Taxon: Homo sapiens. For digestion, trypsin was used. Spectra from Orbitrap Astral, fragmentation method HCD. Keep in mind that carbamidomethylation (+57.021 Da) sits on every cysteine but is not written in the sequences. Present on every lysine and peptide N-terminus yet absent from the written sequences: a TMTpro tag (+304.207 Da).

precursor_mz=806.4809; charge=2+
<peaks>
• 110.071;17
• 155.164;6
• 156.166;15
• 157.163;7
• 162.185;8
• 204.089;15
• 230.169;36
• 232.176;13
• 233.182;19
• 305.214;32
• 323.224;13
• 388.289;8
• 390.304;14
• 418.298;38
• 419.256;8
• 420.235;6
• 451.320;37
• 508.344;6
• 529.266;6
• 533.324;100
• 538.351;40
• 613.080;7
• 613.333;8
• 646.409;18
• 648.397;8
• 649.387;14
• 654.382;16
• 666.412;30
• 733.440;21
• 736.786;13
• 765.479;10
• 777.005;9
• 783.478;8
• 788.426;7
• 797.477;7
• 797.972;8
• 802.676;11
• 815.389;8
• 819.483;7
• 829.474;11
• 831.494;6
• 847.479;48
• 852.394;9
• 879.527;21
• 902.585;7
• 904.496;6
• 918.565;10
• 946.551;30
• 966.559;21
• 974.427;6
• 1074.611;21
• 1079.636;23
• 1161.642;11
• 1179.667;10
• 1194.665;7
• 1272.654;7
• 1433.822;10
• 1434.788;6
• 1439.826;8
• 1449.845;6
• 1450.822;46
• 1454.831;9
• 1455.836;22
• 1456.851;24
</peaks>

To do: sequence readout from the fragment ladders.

The precursor is at m/z 806.4809, its charge is 2+, and its neutral mass is 1610.947 Da.

Stepping through the y ions from the C-terminus, beginning from water plus a proton (19.018):
y1 451.320: +432.302 = K(+304.21)
y2 538.351: +87.031 = S
y3 666.412: +128.061 = Q
y4 765.479: +99.067 = V
y5 879.527: +114.048 = N
y6 966.559: +87.032 = S
y7 1079.636: +113.077 = L/I
y8 1194.665: +115.029 = D
End of the y ladder to MH+: 417.29 = L/I with the terminal +304.21

Beginning at a proton (1.007), read the b ions from the N-terminus:
b1 418.298: +417.291 = L/I with the terminal +304.21
b2 533.324: +115.026 = D
b3 646.409: +113.085 = L/I
b4 733.440: +87.031 = S
b5 847.479: +114.039 = N
b6 946.551: +99.072 = V
b7 1074.611: +128.060 = Q
b8 1161.642: +87.031 = S
Remainder from the last b ion to MH+ minus water: 432.30 = K(+304.21)

Match = LDLSNVQSK, mass (calc.) = 1610.949 Da. The mass differences alone cannot distinguish L from I.

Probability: 99%
Peak assignments: 533.324: b2; 847.479: b5; 538.351: y2; 418.298: b1; 451.320: y1; 305.214: tag ion; 666.412: y3; 946.551: b6; 1079.636: y7; 966.559: y6; 1074.611: b7; 879.527: y5; 733.440: b4; 646.409: b3; 649.387: y3-17; 390.304: a1; 829.474: b5-18; 1161.642: b8; 765.479: y4; 797.972: parent-17(2+); 648.397: y3-18; 1194.665: y8; 819.483: a5; 797.477: parent-18(2+)